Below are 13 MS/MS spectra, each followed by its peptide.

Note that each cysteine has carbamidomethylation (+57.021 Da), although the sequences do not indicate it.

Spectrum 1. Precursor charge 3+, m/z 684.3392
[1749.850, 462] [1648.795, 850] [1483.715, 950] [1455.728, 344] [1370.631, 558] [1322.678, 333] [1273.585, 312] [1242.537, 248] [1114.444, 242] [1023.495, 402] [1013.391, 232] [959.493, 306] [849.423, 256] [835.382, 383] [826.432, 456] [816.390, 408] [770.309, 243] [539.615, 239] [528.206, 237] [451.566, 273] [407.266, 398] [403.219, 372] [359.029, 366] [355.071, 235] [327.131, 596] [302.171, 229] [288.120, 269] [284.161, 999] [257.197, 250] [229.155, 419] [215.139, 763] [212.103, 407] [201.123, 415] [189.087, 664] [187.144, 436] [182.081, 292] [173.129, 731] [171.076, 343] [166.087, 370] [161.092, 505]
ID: STITPNDSNNQQDTKKIF (probable, 90%)
Bonds covered: 6 of 17
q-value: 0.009
Residues whose order the peaks leave open: S1-T2, P5-D7, S8-K15, K16-I17
Interpreted peaks: 284.16 [b3-H2O]; 1648.80 [y14]; 189.09 [b2]; 327.13 [int. PND]; 161.09 [a2]; 1749.85 [y15]; 816.39 [y14-NH3²⁺]; 407.27 [y3]; 403.22 [b4]; 166.09 [y1]; 171.08 [b2-H2O]; 1322.68 [y11]; 528.21 [int. PNDSN]; 302.17 [b3]

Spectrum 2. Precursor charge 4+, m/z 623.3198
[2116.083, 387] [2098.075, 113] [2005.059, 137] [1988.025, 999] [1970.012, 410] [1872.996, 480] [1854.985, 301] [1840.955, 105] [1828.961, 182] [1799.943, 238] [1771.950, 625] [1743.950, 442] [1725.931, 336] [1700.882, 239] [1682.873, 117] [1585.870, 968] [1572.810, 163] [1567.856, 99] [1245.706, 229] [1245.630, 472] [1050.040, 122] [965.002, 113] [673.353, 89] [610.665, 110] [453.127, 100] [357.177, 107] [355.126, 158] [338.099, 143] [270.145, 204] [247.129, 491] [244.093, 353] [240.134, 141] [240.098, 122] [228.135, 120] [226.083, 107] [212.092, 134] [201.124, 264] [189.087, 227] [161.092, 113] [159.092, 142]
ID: STVQKEKKKREGADWTDQQDL (probable, 90%)
Bonds covered: 8 of 20
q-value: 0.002
Residues whose order the peaks leave open: S1-T2, V3-E6, K7-D14, D20-L21
Interpreted peaks: 1988.03 [b17]; 1585.87 [b14]; 1771.95 [b15]; 247.13 [y2]; 1873.00 [b16]; 1245.63 [precursor²⁺]; 1743.95 [a15]; 1970.01 [b17-H2O]; 2116.08 [b18]; 244.09 [int. DQ]; 1854.99 [b16-H2O]; 201.12 [int. TV]; 189.09 [b2]; 270.15 [b3-H2O]; 159.09 [W immonium]; 1050.04 [b18-NH3²⁺]; 228.14 [int. VQ]; 2098.08 [b18-H2O]; 161.09 [a2]; 357.18 [y3-H2O]; 1567.86 [b14-H2O]; 673.35 [b6]

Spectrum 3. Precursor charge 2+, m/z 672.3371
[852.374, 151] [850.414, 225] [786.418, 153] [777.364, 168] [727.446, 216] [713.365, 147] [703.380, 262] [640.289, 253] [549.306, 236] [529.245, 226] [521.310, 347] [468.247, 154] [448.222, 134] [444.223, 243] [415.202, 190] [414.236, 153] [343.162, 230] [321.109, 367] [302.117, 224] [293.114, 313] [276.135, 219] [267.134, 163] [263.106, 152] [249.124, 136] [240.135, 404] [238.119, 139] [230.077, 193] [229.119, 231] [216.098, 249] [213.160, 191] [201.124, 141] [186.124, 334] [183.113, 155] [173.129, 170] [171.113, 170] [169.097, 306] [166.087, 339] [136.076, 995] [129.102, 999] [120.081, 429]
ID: KISGYPGM(+15.99)LNTF (probable, 90%)
Bonds covered: 5 of 11
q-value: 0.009
Residues whose order the peaks leave open: K1-Y5, P6-G7, L9-N10
Interpreted peaks: 136.08 [Y immonium]; 120.08 [F immonium]; 521.31 [a5]; 166.09 [y1]; 703.38 [b7]; 549.31 [b5]; 529.25 [int. PGM(+15.99)LN]; 850.41 [b8]; 302.12 [int. PGM(+15.99)]; 415.20 [int. PGM(+15.99)L]; 777.36 [y7-H2O]; 267.13 [y2]; 786.42 [b8-CH4SO]; 249.12 [y2-H2O]

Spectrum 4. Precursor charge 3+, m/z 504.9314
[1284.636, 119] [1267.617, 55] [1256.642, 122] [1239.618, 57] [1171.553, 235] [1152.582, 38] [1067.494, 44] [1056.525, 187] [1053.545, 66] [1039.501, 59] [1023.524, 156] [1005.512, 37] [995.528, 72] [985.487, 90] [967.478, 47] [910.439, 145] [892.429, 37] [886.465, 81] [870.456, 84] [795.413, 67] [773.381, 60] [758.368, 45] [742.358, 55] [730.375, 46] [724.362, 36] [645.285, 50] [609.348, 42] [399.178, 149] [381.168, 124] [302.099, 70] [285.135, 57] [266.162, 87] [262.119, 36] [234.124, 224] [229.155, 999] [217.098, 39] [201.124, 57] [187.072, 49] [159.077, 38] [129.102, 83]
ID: NFHKGSAKDADLPL (secure, 99%)
Bonds covered: 8 of 13
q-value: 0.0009
Residues whose order the peaks leave open: N1-F2, K4-A7, P13-L14
Interpreted peaks: 229.16 [y2]; 1171.55 [b11]; 234.12 [a2]; 1056.53 [b10]; 399.18 [b3]; 381.17 [b3-H2O]; 1256.64 [a12]; 1284.64 [b12]; 985.49 [b9]; 266.16 [int. HK]; 870.46 [b8]; 302.10 [int. DAD]; 1039.50 [b10-NH3]; 285.14 [int. FH]; 1267.62 [b12-NH3]; 742.36 [b7]; 187.07 [int. DA]; 967.48 [b9-H2O]; 159.08 [int. SA]; 262.12 [b2]

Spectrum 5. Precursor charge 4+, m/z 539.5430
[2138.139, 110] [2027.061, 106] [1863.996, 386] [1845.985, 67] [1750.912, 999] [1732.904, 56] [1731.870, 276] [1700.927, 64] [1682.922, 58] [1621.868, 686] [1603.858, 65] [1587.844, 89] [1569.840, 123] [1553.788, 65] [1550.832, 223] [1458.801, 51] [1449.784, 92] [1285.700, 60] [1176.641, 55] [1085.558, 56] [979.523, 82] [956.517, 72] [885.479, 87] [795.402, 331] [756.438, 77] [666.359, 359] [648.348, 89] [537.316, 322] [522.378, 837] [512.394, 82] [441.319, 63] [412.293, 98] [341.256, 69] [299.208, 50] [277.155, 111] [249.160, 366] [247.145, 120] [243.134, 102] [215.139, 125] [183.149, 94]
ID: KYLEATGRKEIAEEARKY (secure, 99%)
Bonds covered: 11 of 17
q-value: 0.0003
Residues whose order the peaks leave open: G7-E10, I11-A12, A15-R16, K17-Y18
Interpreted peaks: 1750.91 [y15]; 1621.87 [y14]; 1864.00 [y16]; 249.16 [int. YL-CO]; 666.36 [y5]; 795.40 [y6]; 537.32 [y4]; 1550.83 [y13]; 215.14 [int. LE-CO]; 277.16 [int. YL]; 2027.06 [y17]; 243.13 [int. LE]; 1449.78 [y12]; 648.35 [y5-H2O]; 979.52 [y8]; 1845.99 [b16]; 1603.86 [y14-H2O]; 1732.90 [y15-H2O]; 1176.64 [b10]

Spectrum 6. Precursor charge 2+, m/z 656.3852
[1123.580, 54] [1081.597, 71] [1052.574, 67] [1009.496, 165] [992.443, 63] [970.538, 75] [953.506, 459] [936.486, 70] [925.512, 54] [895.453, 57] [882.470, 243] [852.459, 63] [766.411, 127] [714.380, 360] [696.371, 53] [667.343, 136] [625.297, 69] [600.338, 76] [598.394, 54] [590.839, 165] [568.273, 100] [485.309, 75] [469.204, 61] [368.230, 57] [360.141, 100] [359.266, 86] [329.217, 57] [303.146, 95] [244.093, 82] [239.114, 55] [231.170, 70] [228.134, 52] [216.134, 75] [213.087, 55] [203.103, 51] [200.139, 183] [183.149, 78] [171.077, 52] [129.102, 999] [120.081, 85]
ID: KSIGVDNPAAKVL (secure, 99%)
Bonds covered: 9 of 12
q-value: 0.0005
Residues whose order the peaks leave open: K1-S2, G4-V5, P8-A9
Interpreted peaks: 953.51 [b10]; 714.38 [b7]; 882.47 [b9]; 590.84 [b12²⁺]; 359.27 [y3]; 600.34 [b6]; 485.31 [b5]; 216.13 [b2]; 1081.60 [b11]; 231.17 [y2]; 936.49 [b10-NH3]; 329.22 [b3]; 368.23 [b4-H2O]; 925.51 [a10]; 598.39 [y6]; 696.37 [b7-H2O]

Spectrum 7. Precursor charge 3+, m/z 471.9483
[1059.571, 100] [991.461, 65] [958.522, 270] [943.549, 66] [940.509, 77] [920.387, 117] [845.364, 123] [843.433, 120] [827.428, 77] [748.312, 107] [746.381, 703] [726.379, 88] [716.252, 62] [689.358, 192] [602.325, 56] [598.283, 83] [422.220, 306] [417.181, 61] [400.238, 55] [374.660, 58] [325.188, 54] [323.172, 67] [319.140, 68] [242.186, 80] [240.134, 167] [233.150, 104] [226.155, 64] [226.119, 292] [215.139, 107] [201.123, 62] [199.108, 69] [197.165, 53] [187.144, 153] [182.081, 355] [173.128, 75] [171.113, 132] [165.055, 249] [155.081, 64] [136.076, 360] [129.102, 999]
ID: IKITPNKEEKTL (probable, 90%)
Bonds covered: 4 of 11
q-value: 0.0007
Residues whose order the peaks leave open: I1-K2, P5-K10, T11-L12
Interpreted peaks: 958.52 [y8]; 215.14 [y2-H2O]; 233.15 [y2]; 1059.57 [y9]; 242.19 [b2]; 940.51 [y8-H2O]

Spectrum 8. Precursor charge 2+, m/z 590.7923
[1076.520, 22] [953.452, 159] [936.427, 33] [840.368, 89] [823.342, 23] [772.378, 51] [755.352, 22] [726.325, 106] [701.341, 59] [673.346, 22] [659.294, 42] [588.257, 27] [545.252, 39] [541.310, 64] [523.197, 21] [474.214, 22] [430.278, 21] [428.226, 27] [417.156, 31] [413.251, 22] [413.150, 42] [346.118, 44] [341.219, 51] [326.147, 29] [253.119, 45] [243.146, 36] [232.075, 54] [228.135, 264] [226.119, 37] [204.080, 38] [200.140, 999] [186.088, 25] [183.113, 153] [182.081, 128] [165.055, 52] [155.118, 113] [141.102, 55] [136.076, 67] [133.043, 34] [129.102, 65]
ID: NILNKGQCAY (secure, 99%)
Bonds covered: 6 of 9
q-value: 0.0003
Residues whose order the peaks leave open: N1-I2, K5-Q7
Interpreted peaks: 200.14 [a2]; 228.14 [b2]; 953.45 [y8]; 182.08 [y1]; 726.33 [y6]; 840.37 [y7]; 136.08 [Y immonium]; 232.08 [int. CA]; 341.22 [b3]; 253.12 [y2]; 346.12 [int. GQC]; 413.15 [y3]; 204.08 [int. CA-CO]; 243.15 [int. NK]; 133.04 [C(cam) immonium]; 936.43 [y8-NH3]; 417.16 [int. GQCA]; 428.23 [int. NKGQ]; 186.09 [int. GQ]; 823.34 [y7-NH3]; 413.25 [int. LNKG]; 474.21 [int. KGQC]; 523.20 [y4-H2O]

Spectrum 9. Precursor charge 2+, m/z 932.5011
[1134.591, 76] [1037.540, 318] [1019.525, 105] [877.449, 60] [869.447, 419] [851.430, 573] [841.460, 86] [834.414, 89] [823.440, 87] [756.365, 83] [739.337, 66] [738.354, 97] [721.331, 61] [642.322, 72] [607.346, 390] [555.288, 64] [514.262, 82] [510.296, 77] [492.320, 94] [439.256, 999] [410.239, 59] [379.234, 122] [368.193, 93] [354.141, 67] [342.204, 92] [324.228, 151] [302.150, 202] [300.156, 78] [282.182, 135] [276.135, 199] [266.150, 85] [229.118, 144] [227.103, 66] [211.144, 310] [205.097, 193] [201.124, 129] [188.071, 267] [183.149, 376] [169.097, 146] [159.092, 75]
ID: EGKAQQNIPAPILDIAW (secure, 99%)
Bonds covered: 8 of 16
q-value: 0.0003
Residues whose order the peaks leave open: E1-Q5, P9-A10, I12-I15
Interpreted peaks: 439.26 [int. PILD]; 851.43 [b8-H2O]; 869.45 [b8]; 607.35 [int. PAPILD]; 1037.54 [b10]; 276.14 [y2]; 205.10 [y1]; 324.23 [int. PIL]; 282.18 [int. IPA]; 379.23 [int. IPAP]; 1019.53 [b10-H2O]; 738.35 [b7-H2O]; 492.32 [int. PAPIL]; 368.19 [b4-H2O]; 342.20 [int. ILD]; 266.15 [int. PAP]; 756.37 [b7]; 514.26 [b5]; 300.16 [int. DIA]; 1134.59 [b11]; 159.09 [W immonium]; 642.32 [b6]; 739.34 [b7-NH3]

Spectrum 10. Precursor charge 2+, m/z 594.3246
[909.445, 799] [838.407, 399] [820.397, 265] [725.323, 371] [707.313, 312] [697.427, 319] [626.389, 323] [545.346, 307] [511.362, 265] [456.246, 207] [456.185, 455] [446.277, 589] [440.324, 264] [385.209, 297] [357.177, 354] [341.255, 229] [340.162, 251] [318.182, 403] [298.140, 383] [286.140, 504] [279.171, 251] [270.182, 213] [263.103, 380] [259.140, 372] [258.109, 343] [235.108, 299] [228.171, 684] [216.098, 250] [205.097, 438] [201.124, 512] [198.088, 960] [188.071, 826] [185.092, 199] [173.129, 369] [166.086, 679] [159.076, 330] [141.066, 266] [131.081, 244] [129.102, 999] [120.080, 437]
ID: GTGAADAVVKIW (secure, 99%)
Bonds covered: 6 of 11
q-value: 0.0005
Residues whose order the peaks leave open: G1-T2, A4-V8
Interpreted peaks: 198.09 [b3-H2O]; 446.28 [y3]; 286.14 [int. DAV]; 205.10 [y1]; 318.18 [y2]; 357.18 [int. ADAV]; 258.11 [int. AAD]; 159.08 [b2]; 545.35 [y4]; 385.21 [int. DAVV]; 141.07 [b2-H2O]; 440.32 [int. VVKI]; 340.16 [b5-H2O]; 216.10 [b3]; 131.08 [a2]; 341.26 [int. VKI]; 270.18 [int. AVV]

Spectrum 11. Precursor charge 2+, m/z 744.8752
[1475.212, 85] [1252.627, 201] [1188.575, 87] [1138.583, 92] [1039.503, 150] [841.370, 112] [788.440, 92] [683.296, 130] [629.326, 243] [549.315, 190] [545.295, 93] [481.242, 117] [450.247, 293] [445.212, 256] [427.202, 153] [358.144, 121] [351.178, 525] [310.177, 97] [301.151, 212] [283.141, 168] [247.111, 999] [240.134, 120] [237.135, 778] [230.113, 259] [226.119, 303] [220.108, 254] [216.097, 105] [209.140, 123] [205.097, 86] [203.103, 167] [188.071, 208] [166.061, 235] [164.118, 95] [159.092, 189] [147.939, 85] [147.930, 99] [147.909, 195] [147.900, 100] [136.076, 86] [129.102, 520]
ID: VHNVVVSASDGNKY (secure, 99%)
Bonds covered: 8 of 13
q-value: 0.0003
Residues whose order the peaks leave open: V1-H2, S7-A8, S9-D10, G11-N12, K13-Y14
Interpreted peaks: 237.14 [b2]; 351.18 [b3]; 450.25 [b4]; 1252.63 [y12]; 549.32 [b5]; 1039.50 [y10]; 683.30 [y6]; 209.14 [a2]; 481.24 [y4]; 841.37 [y8]; 310.18 [y2]; 788.44 [b8-H2O]; 1138.58 [y11]; 136.08 [Y immonium]

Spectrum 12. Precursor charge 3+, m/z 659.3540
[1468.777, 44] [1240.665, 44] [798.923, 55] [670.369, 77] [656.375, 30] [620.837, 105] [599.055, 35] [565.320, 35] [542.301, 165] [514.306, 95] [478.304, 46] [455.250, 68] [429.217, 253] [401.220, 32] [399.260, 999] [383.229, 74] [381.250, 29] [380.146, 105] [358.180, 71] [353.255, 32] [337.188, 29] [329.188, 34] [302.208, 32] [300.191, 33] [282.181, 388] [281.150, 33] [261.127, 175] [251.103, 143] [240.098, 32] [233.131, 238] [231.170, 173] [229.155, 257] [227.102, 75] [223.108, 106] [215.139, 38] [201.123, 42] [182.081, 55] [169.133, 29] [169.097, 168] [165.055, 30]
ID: SKDLIRGDINQVEQVVY (probable, 90%)
Bonds covered: 6 of 16
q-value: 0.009
Residues whose order the peaks leave open: S1-Q11
Interpreted peaks: 620.84 [b11²⁺]; 670.37 [b12²⁺]; 798.92 [b14²⁺]; 182.08 [y1]; 1468.78 [b13]; 1240.67 [b11]; 281.15 [y2]

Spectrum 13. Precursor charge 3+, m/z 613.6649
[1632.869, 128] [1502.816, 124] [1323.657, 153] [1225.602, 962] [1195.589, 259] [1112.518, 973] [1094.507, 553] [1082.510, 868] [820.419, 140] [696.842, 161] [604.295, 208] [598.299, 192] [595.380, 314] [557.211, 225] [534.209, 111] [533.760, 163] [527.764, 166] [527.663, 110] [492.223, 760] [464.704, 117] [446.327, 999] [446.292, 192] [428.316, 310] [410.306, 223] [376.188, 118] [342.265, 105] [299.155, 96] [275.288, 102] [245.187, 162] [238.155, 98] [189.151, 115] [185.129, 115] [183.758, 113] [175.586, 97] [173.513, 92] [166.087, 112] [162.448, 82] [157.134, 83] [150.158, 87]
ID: DVHRVDNM(+15.99)VIQSIALL (probable, 90%)
Bonds covered: 5 of 15
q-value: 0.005
Residues whose order the peaks leave open: D1-M8, S12-A14
Interpreted peaks: 1082.51 [b9]; 492.22 [b8²⁺]; 1195.59 [b10]; 598.30 [b10²⁺]; 245.19 [y2]; 696.84 [b12-H2O²⁺]; 1323.66 [b11]

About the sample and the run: Sampled organism(s): Caenorhabditis elegans. The study asks whether the disordered C-terminal domain of the synaptonemal complex protein SYP-4 carries phosphorylation sites that regulate meiotic crossovers in C. elegans. HA-tagged SYP-4 was immunoprecipitated from meiotic nuclei of synchronised young adults (three biological replicates; two trypsin-digested, one chymotrypsin-digested) and analysed for phosphosites. There are no treatment or genotype comparisons. Proteins were subjected to digestion with chymotrypsin.